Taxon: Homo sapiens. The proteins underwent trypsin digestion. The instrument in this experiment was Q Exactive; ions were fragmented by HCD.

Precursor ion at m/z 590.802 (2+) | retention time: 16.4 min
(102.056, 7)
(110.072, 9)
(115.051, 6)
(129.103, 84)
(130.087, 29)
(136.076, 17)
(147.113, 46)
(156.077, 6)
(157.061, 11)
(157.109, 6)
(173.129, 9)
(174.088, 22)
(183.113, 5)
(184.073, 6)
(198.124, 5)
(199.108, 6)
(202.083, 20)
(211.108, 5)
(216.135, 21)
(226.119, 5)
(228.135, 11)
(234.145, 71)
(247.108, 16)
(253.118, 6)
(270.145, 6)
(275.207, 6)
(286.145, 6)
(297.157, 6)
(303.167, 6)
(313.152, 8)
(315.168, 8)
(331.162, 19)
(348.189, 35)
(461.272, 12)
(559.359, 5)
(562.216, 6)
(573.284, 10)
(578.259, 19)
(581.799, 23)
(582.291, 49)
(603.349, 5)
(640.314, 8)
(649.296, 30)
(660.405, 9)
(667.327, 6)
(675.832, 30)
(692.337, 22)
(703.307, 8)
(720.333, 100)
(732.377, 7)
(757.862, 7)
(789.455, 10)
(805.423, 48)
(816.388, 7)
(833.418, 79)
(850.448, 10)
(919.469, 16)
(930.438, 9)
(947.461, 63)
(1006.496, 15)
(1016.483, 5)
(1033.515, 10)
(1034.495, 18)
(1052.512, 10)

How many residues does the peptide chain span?
It has 10 residues.

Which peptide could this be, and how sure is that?
- REYEAALNSK (prob. 0.99)

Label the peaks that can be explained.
{"102.056": "immonium E", "129.103": "y1-H2O", "130.087": "y1-NH3", "136.076": "immonium Y", "147.113": "y1", "174.088": "int. NS-CO", "184.073": "int. NS-H2O", "202.083": "int. NS", "216.135": "y2-H2O", "228.135": "int. LN", "234.145": "y2", "297.157": "int. LNS-H2O", "315.168": "int. LNS", "331.162": "y3-NH3", "348.189": "y3", "461.272": "y4", "578.259": "b4", "581.799": "p-H2O^2", "582.291": "p-NH3^2", "603.349": "y6", "649.296": "b5", "692.337": "a6", "703.307": "b6-NH3", "720.333": "b6", "805.423": "a7", "816.388": "b7-NH3", "833.418": "b7", "919.469": "a8", "930.438": "b8-NH3", "947.461": "b8", "1006.496": "a9", "1016.483": "b9-H2O", "1034.495": "b9"}